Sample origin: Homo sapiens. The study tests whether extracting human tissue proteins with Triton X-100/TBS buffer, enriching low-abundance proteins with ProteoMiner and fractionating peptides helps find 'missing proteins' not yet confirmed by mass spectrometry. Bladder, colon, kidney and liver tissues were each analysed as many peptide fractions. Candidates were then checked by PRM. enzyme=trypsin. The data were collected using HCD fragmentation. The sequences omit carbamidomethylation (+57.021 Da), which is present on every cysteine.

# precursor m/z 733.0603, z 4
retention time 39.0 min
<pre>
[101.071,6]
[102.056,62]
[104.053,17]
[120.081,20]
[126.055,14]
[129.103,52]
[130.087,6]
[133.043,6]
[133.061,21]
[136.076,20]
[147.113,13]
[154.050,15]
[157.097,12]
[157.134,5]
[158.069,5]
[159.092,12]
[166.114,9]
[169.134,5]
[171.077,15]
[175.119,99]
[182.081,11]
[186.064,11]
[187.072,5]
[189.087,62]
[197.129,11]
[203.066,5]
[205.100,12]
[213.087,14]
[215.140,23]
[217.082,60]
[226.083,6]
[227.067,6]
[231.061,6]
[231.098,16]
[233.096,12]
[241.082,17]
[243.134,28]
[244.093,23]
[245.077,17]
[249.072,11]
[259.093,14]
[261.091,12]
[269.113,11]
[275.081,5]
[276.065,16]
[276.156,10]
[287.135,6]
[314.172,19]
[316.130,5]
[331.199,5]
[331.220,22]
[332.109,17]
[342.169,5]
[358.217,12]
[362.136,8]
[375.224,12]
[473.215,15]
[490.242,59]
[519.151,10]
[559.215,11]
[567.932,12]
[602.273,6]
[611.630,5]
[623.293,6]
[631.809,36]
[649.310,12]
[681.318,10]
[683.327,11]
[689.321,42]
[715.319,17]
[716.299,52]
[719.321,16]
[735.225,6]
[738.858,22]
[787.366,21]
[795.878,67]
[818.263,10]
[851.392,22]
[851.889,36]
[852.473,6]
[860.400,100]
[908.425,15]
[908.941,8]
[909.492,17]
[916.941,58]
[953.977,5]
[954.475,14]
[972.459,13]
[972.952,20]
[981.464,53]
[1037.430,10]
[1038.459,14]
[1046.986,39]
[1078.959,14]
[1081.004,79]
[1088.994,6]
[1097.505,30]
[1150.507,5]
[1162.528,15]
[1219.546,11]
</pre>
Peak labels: y(1) +R = 175.119 | y(2) +R = 331.220 | y(2)^2+ = 166.114 | y(10)^2+ = 631.809 | y(11)^2+ +D = 689.321 | y(12)^2+ +V = 738.858 | y(13)^2+ +N = 795.878 | y(14)^2+ +E = 860.400 | y(15)^2+ +I = 916.941 | y(15)^3+ = 611.630 | y(16)^2+ +E = 981.464 | y(17)^2+ +M = 1046.986 | y(18)^2+ +T = 1097.505 | b(2) +SE = 217.082 | b(3) +D = 332.109 | b(6) +CNE = 735.225 | y(6)-H2O = 787.366 | y(10)-NH3^2+ = 623.293 | y(14)-H2O^2+ = 851.392 | y(14)-NH3^2+ = 851.889 | y(15)-NH3^2+ = 908.425 | y(16)-H2O^2+ = 972.459 | y(16)-NH3^2+ = 972.952 | y(18)-NH3^2+ = 1088.994 | b(7)-H2O = 818.263 | a(2) = 189.087 | internal TM-CO = 205.100 | internal ET-H2O = 213.087 | internal EI-CO = 215.140 | internal NE-H2O = 226.083 | internal ED-H2O = 227.067 | internal ET = 231.098 | internal TM = 233.096 | internal EI = 243.134 | internal NE = 244.093 | internal ED = 245.077 | internal ME = 261.091 | internal CN = 275.081 | internal DC = 276.065 | internal ETM = 362.136 | internal EDCN = 519.151 | imm E = 102.056 | imm M = 104.053 | imm C(cam) = 133.043
Plausible peptides:
- SEDCNETMEIENVDNNKTETEDRR picked at isotope +1, strong
Mods: only the fixed ones
Calculated mass: 2927.2145 Da
Protein: Very large A-kinase anchor protein (CRYBG3, Q68DQ2)
Position in protein: 1447-1470
Taxon: Homo sapiens
Neutral mass: 2928.212 Da (M+1 peak)
Order not shown by the fragments: S1-E2, C4-E6, N15-D22